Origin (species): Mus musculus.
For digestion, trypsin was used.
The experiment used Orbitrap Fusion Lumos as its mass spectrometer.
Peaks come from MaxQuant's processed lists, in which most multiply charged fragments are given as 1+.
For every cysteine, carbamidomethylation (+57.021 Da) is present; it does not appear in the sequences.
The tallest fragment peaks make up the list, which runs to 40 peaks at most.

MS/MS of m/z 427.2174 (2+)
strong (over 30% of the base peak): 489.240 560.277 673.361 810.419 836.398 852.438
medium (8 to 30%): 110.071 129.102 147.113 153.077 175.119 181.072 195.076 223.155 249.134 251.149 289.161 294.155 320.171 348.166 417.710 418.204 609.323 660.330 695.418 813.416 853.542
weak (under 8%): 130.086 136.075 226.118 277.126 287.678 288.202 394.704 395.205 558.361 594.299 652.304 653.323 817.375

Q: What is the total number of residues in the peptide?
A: Residue count: 7.

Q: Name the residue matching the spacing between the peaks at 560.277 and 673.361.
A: A gap of 113.084 fits leucine or isoleucine (L/I), residue mass 113.084.

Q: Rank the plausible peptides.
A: [Carbamyl]-HLAAENR
Match probability: 90%

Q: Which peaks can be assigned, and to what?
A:
110.07,immonium H
153.08,a1
175.12,y1
181.07,b1
289.16,y2
294.16,b2
418.20,y3
489.24,y4
560.28,y5
673.36,y6

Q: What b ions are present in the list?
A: b1 and b2.